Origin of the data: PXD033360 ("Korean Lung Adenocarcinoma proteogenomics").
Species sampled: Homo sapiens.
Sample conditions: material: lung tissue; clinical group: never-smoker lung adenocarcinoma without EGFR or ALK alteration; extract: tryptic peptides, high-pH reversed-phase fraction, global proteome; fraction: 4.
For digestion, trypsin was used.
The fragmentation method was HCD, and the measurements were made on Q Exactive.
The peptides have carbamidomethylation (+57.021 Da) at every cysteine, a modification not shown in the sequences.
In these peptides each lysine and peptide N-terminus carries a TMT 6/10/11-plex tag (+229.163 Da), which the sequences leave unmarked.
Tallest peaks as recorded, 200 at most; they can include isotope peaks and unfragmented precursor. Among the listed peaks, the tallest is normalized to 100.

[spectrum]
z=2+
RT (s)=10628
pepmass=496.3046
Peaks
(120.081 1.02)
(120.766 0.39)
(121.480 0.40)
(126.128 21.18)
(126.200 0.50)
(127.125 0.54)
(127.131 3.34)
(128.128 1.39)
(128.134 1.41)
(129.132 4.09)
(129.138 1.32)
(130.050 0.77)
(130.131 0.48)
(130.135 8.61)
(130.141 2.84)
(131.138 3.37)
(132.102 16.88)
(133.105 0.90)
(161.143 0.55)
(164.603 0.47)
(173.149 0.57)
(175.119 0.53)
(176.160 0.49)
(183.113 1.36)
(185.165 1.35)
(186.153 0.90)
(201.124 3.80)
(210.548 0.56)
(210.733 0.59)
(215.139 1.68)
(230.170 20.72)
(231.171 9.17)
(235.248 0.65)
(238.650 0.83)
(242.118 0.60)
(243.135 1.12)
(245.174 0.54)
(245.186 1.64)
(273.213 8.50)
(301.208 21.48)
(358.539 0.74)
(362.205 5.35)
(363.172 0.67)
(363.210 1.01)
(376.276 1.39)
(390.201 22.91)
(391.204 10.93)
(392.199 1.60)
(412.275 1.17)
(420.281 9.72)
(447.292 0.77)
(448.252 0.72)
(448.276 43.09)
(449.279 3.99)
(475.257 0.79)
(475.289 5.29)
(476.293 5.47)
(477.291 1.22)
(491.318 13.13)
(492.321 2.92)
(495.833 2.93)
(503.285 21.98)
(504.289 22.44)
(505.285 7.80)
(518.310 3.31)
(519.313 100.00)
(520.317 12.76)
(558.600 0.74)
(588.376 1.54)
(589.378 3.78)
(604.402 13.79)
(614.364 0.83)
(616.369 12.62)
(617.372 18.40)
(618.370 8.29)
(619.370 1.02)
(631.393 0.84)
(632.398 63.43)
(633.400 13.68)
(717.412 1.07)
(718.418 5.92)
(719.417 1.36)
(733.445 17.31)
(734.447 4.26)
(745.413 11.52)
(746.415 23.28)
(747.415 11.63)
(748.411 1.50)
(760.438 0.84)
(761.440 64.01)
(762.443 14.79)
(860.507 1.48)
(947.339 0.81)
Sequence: AFALEVI - confident
Modified residues: only the fixed ones
Formula: C45[13C]4H79N8[15N]O12
Calculated mass: 990.5953 Da
Bonds covered: 6 of 6
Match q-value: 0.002
Fragment ions: F immonium at 120.081; reporter ion at 126.128; reporter ion at 127.125; reporter ion at 127.131; reporter ion at 128.128; reporter ion at 128.134; reporter ion at 129.132; reporter ion at 129.138; reporter ion at 130.131; reporter ion at 130.135; reporter ion at 130.141; reporter ion at 131.138; y_1+ at 132.102; y_1+ 13C at 133.105; int(LE-CO) at 215.139; intact tag at 230.170; y_2+ at 231.171; int(LE) at 243.135; a_1+ at 273.213; b_1+ at 301.208; a_2+ at 420.281; b_2+ at 448.276; b_2+ 13C at 449.279; a_3+ at 491.318; a_3+ 13C at 492.321; b_3+ at 519.313; b_3+ 13C at 520.317; a_4+ at 604.402; b_4+ at 632.398; b_4+ 13C at 633.400; a_5+ at 733.445; a_5+ 13C at 734.447; b_5+ at 761.440; b_5+ 13C at 762.443; b_6+ at 860.507